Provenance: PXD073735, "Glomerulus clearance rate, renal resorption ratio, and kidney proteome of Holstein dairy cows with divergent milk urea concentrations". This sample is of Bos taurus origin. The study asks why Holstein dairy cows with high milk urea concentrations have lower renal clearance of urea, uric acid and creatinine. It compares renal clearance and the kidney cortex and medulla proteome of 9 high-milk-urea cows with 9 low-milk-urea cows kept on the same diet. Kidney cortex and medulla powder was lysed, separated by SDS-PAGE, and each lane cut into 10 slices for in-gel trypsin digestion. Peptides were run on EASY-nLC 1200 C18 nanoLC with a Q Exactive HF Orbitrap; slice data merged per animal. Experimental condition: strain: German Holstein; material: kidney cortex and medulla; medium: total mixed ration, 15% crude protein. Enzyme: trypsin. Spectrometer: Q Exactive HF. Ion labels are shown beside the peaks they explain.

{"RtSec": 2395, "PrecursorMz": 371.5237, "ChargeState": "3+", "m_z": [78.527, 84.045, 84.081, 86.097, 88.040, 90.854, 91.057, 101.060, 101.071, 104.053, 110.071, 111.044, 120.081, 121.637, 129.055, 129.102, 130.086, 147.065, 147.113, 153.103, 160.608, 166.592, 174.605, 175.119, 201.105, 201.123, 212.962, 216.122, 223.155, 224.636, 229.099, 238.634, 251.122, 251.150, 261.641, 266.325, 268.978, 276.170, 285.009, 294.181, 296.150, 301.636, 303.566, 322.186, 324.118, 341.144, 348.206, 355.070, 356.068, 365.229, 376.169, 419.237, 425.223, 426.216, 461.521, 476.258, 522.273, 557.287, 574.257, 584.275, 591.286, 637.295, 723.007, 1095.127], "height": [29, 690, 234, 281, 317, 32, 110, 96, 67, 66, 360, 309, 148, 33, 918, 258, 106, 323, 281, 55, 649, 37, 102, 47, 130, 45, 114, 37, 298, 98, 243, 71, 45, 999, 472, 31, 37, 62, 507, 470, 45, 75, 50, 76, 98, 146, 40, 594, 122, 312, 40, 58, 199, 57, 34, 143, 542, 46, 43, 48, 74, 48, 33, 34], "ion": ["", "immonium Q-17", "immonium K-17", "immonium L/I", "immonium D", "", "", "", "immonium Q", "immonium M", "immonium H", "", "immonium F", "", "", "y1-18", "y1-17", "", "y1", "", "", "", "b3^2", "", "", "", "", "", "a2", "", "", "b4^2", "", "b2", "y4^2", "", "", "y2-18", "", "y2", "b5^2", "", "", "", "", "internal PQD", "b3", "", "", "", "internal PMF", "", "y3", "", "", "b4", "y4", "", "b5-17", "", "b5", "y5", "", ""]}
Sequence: HLPQDPMFK
ID confidence: 99%
Modified residues: none
Calculated mass: 1111.5485 Da
Mass error: +0.7 ppm
Matched intensity: 54%
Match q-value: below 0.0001
Protein match: Citrate synthase, mitochondrial (CS, Q29RK1)
Protein positions: 367-375
Organism: Bos taurus
Measured neutral mass: 1111.549 Da
Residues whose order the peaks leave open: H1-L2